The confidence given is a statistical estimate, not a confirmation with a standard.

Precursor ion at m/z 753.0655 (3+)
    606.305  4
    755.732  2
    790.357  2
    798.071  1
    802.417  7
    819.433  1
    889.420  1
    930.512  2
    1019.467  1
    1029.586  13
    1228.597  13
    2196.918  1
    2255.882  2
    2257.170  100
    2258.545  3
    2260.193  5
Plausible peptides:
  RAASGYPVKVPLEVQEADEAK | highly likely, 90%
Formula: C99H161N27O33 | Precursor mass error: -0.2 ppm | Bond coverage: 6 of 20 | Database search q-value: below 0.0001 | From protein: Valine--tRNA ligase (VARS1, P26640) | Taxon: Homo sapiens | Neutral mass: 2256.175 Da
Ion assignments: 606.305: b6+ | 790.357: y7+ | 802.417: b8+ | 889.420: y8+ | 930.512: b9+ | 1029.586: b10+ | 1228.597: y11+ | 2257.170: p+

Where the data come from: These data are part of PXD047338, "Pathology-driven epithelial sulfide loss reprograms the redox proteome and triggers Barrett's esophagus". Taxon: Homo sapiens. Experimental condition: material: esophageal biopsy. Protein digestion was performed with trypsin. Instrument used: timsTOF Pro 2.